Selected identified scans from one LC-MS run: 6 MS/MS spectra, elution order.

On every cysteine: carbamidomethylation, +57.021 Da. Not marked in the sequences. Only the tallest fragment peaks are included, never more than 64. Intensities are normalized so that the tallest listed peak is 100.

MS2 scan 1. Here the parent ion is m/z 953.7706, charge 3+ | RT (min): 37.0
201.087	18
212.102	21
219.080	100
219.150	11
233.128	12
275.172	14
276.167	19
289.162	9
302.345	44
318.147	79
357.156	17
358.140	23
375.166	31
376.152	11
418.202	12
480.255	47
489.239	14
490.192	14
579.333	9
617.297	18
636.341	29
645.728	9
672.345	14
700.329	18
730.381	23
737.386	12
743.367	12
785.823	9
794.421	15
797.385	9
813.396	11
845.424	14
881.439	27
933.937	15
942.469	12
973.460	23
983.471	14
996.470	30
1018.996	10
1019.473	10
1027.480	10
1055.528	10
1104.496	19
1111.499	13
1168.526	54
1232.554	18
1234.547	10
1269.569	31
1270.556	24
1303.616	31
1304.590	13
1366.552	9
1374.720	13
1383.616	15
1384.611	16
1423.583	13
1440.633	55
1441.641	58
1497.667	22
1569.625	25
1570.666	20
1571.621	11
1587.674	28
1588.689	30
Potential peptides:
#1 NPYDSNMAVLQQGHAQMQDIQAENR with an M+1 precursor (probable, 95%)
Peak identities:
mz,ion
289.162,y2
418.202,y3
489.239,y4
617.297,y5
730.381,y6
845.424,y7
973.460,y8
1104.496,y9
1232.554,y10
1303.616,y11
1497.667,y13
933.937,y16 2+
983.471,y17 2+
1018.996,y18 2+
212.102,b2
375.166,b3
490.192,b4
357.156,b3-H2O
358.140,b3-NH3
376.152,internal PYD

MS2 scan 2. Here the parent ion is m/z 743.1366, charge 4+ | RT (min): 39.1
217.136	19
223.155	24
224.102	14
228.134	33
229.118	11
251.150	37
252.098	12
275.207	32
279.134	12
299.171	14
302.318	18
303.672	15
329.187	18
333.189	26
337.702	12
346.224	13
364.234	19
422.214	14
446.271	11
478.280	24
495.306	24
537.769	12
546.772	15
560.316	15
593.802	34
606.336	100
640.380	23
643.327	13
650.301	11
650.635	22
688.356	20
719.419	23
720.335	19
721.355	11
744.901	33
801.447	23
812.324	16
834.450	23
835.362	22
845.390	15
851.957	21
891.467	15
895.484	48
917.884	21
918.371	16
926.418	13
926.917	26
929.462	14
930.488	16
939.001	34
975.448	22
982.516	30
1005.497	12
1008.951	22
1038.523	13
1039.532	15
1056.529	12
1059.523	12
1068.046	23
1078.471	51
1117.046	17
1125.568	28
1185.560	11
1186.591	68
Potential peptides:
#1 HILNQLDGNSSSTLIYRPFGDLHDKK with an M+1 precursor (secure, 99%)
Peak identities:
mz,ion
275.207,y2
640.380,y5
688.356,y11 2+
744.901,y12 2+
801.447,y13 2+
851.957,y14 2+
895.484,y15 2+
939.001,y16 2+
982.516,y17 2+
1039.532,y18 2+
1068.046,y19 2+
1125.568,y20 2+
251.150,b2
364.234,b3
478.280,b4
606.336,b5
303.672,b5 2+
719.419,b6
834.450,b7
891.467,b8
1005.497,b9
546.772,b10 2+
1038.523,y9-H2O
930.488,y16-NH3 2+
1059.523,y19-NH3 2+
1117.046,y20-NH3 2+
346.224,b3-H2O
537.769,b10-H2O 2+
223.155,a2
228.134,internal LN
229.118,internal LD

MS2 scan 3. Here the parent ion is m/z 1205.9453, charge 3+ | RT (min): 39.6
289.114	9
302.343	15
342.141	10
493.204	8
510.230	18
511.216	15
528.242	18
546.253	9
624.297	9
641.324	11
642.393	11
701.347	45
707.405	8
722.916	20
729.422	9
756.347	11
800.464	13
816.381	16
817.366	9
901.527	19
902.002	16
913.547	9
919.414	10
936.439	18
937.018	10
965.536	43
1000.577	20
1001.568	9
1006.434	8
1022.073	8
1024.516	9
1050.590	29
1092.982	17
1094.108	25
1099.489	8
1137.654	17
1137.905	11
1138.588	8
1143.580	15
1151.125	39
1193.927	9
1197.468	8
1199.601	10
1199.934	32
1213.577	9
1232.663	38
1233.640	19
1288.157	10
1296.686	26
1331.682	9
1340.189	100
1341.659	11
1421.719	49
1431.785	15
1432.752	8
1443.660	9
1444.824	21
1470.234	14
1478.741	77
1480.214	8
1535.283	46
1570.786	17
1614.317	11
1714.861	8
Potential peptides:
#1 SVSNSALNYSQYNSGLGASNRPPIHSIASPIAVSR with an M+1 precursor (secure, 99%)
Peak identities:
mz,ion
642.393,y6
729.422,y7
800.464,y8
913.547,y9
1000.577,y10
1137.654,y11
1444.824,y14
722.916,y14 2+
937.018,y18 2+
965.536,y19 2+
1022.073,y20 2+
1050.590,y21 2+
1094.108,y22 2+
1151.125,y23 2+
1232.663,y24 2+
1296.686,y25 2+
1340.189,y26 2+
1421.719,y27 2+
1478.741,y28 2+
1535.283,y29 2+
1570.786,y30 2+
1614.317,y31 2+
1714.861,y33 2+
1143.580,y33 3+
546.253,b6
936.439,b9
1288.157,y25-NH3 2+
1331.682,y26-NH3 2+
1470.234,y28-NH3 2+
528.242,b6-H2O
641.324,b7-H2O
756.347,b8-NH3
919.414,b9-NH3
1006.434,b10-NH3
1199.601,parent-H2O 3+
1199.934,parent-NH3 3+
289.114,internal SNS
493.204,internal NYSQ

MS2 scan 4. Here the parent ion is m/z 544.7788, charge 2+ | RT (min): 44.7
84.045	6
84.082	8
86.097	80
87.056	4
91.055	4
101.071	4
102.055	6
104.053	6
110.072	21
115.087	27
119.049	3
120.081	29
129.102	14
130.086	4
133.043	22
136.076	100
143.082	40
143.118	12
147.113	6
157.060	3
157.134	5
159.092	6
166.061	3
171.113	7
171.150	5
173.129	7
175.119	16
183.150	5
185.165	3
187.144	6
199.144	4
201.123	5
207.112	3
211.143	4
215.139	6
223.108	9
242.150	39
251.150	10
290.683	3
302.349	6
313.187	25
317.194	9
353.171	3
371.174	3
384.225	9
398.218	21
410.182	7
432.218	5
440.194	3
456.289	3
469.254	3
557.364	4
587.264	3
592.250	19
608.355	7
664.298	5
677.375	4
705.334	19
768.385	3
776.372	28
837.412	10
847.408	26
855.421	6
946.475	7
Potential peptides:
#1 (+43.01)-VVAALCDAAR (probable, 85%)
#2 something else (outside chance, 15%)
Peak identities:
mz,ion
175.119,y1
317.194,y3
432.218,y4
592.250,y5
705.334,y6
353.171,y6 2+
776.372,y7
847.408,y8
946.475,y9
143.082,b1
242.150,b2
313.187,b3
384.225,b4
115.087,a1
143.118,internal VA-CO
171.113,internal VA
86.097,immonium L/I
133.043,immonium C(cam)

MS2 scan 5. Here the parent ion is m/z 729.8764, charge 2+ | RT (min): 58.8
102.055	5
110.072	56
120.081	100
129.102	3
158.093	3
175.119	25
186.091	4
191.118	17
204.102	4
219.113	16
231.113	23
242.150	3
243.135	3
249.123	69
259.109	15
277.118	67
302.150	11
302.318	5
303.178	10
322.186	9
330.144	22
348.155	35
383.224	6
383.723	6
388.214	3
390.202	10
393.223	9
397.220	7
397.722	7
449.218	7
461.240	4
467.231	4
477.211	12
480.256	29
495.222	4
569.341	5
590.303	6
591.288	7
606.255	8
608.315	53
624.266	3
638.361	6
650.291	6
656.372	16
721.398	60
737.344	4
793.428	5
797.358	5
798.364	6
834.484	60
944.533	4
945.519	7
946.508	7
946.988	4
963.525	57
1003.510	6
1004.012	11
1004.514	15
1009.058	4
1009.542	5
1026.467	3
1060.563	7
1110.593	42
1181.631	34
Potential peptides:
#1 EFAFELIQSAFR with an M+1 precursor (secure, 99%)
Peak identities:
mz,ion
175.119,y1
322.186,y2
393.223,y3
480.256,y4
608.315,y5
721.398,y6
834.484,y7
963.525,y8
1110.593,y9
1181.631,y10
277.118,b2
348.155,b3
495.222,b4
624.266,b5
737.344,b6
158.093,y1-NH3
590.303,y5-H2O
591.288,y5-NH3
945.519,y8-H2O
259.109,b2-H2O
330.144,b3-H2O
477.211,b4-H2O
606.255,b5-H2O
102.055,a1
249.123,a2
467.231,a4
191.118,internal FA-CO
219.113,internal FA
242.150,internal IQ
243.135,internal EL
390.202,internal FEL
461.240,internal AFEL
120.081,immonium F

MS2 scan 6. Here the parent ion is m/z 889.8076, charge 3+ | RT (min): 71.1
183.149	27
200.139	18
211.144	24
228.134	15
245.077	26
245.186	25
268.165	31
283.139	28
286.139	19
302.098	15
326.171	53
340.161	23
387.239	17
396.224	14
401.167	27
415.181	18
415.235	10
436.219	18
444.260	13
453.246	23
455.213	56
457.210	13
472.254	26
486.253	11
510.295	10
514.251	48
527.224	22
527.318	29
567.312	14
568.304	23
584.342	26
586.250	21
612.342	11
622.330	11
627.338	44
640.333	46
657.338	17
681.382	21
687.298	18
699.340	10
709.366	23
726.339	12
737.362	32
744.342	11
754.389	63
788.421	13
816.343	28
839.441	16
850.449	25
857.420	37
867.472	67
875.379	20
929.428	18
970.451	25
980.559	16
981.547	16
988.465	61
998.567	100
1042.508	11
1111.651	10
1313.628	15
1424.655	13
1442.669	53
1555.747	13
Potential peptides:
#1 LDGEVITEMPLDELLPLGFGPANLL with an M+1 precursor (secure, 99%)
Peak identities:
mz,ion
245.186,y2
527.318,y5
584.342,y6
998.567,y10
1111.651,y11
286.139,b3
415.181,b4
514.251,b5
627.338,b6
857.420,b8
988.465,b9
1313.628,b12
1442.669,b13
1555.747,b14
510.295,y5-NH3
567.312,y6-NH3
981.547,y10-NH3
970.451,b9-H2O
1424.655,b13-H2O
486.253,a5
268.165,internal PLG
283.139,internal PAN
302.098,internal DGE
326.171,internal PLD
340.161,internal GPAN
396.224,internal PANL
401.167,internal DGEV
415.235,internal PLGF
455.213,internal PLDE
457.210,internal MPLD
472.254,internal PLGFG
681.382,internal PLDELL

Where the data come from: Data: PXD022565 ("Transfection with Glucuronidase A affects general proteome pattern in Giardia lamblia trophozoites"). Sample organism: Giardia duodenalis assemblage B. Sample details: strain: WBC6; material: trophozoites; genotype: wild type (untransfected); medium: modified TYI-S-33. The digesting enzyme was trypsin. The peptide ions were fragmented by HCD; the mass spectrometer was Q Exactive HF.